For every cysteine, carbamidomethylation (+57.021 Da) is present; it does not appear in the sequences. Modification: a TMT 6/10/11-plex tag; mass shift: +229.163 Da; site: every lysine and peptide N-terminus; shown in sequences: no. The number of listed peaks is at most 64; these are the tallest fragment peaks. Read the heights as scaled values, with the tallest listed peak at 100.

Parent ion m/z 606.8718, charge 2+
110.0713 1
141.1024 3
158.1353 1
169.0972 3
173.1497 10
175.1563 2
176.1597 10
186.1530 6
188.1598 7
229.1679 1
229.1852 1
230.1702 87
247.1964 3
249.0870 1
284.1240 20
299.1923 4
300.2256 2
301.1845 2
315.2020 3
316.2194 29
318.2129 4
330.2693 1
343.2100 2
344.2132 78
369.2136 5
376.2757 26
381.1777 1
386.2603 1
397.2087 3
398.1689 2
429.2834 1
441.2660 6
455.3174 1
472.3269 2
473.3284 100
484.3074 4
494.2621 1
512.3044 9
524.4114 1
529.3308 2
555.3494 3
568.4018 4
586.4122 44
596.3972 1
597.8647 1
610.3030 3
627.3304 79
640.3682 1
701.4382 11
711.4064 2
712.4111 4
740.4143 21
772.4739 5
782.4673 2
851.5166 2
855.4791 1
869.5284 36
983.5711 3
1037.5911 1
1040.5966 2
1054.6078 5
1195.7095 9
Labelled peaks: 376.2757 (y1), 473.3284 (y2), 586.4122 (y3), 701.4382 (y4), 772.4739 (y5), 869.5284 (y6), 344.2132 (b1), 441.2660 (b2), 512.3044 (b3), 627.3304 (b4), 740.4143 (b5), 455.3174 (y2-18), 568.4018 (y3-18), 851.5166 (y6-18), 610.3030 (b4-17), 316.2194 (a1), 484.3074 (a3), 597.8647 (precursor-18(2+)), 141.1024 (int(PA-28)), 169.0972 (int(PA)), 284.1240 (int(PAD)), 397.2087 (int(PADL)), 494.2621 (int(PADLP)), 230.1702 (whole tag)
Peptide candidates:
- NPADLPK, probability 99%
Modifications: only the fixed ones; Share of listed intensity explained: 84%; Backbone bonds with an ion: 6 of 6; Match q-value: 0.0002; Taxon: Homo sapiens; Order taken from the database: none

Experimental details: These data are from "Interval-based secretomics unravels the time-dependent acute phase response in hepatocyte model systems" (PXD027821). This sample is of Homo sapiens origin. Protease for the digest: trypsin. The instrument used was Q Exactive.